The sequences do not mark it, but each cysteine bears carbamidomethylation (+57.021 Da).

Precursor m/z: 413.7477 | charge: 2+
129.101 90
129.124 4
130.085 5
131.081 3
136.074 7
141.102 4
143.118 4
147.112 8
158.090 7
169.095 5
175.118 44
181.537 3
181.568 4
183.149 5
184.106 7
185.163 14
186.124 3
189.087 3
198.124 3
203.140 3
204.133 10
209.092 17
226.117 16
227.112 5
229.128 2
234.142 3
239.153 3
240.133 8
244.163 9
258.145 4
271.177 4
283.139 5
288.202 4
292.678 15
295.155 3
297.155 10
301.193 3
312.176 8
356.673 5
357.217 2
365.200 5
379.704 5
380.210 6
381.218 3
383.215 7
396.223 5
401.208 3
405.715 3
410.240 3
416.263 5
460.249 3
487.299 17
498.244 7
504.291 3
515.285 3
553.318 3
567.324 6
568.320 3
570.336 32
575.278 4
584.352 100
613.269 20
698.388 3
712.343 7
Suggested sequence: KQPGQLR
Conf.: very strong, 99%
Other contenders: none
Calculated mass: 825.4821 Da; Matched intensity: 18%; Cleavages seen: 5 of 6; Taxon: Homo sapiens
Interpreted peaks:
158.090: y1-NH3
175.118: y1
239.153: b2-H2O
240.133: b2-NH3
271.177: y2-NH3
288.202: y2
416.263: y3
553.318: y5-NH3
570.336: y5
698.388: y6

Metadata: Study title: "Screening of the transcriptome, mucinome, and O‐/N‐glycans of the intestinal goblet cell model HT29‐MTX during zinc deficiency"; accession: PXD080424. organism=Homo sapiens. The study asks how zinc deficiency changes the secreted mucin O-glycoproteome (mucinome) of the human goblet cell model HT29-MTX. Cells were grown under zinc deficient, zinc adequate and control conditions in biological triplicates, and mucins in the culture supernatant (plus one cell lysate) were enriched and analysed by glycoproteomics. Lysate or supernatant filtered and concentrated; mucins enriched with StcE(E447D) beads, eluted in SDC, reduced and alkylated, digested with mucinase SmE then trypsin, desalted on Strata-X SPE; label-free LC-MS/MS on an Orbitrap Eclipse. Protein digestion was performed with trypsin. Acquisition: HCD on Orbitrap Eclipse.